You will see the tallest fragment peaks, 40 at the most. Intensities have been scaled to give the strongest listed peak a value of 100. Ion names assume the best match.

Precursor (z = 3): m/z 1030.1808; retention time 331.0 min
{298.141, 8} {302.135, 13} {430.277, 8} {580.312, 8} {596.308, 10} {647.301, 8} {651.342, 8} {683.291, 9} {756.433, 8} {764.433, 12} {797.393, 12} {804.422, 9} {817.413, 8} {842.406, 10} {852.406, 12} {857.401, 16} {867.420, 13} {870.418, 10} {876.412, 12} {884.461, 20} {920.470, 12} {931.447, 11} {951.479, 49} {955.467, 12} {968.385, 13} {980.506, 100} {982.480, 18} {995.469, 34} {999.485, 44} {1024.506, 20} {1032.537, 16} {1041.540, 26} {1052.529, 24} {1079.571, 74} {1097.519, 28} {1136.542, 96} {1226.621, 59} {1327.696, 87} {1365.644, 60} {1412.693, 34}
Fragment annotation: y4 = 580.31, y5 = 651.34, y6 = 764.43, y8 = 980.51, y9 = 1079.57, y10 = 1226.62, y11 = 1327.70, b13 = 1365.64, prec-NH3+++ = 1024.51, int PEA = 298.14
Suggested sequence: ALDAPVFHVNADDPEAVTFVSELALEYR
Confidence in the match: 90%
Alternative assignments: none
Mods: none | Chemical formula: C140H210N34O45 | Intensity explained: 42% | Backbone bonds with an ion: 8 of 27 | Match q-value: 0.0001 | Residues the ladder does not order: A1-D13, P14-V17, S21-E22, L25-R28

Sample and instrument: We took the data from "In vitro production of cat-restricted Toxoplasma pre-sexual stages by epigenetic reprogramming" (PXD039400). The study's record names Homo sapiens and Toxoplasma gondii RH. Recorded for this sample: strain: RH AP2XII-1 mAID / AP2XI-2 mAID; material: infected human foreskin fibroblast cells; genotype: AP2XII-1 and AP2XI-2 conditional double knockdown (auxin-inducible degron); treatment: indole-3-acetic acid (AP2 depletion); time: 48 h; medium: DMEM with 10% fetal bovine serum. The sample was digested using trypsin. Recorded on Q Exactive HF.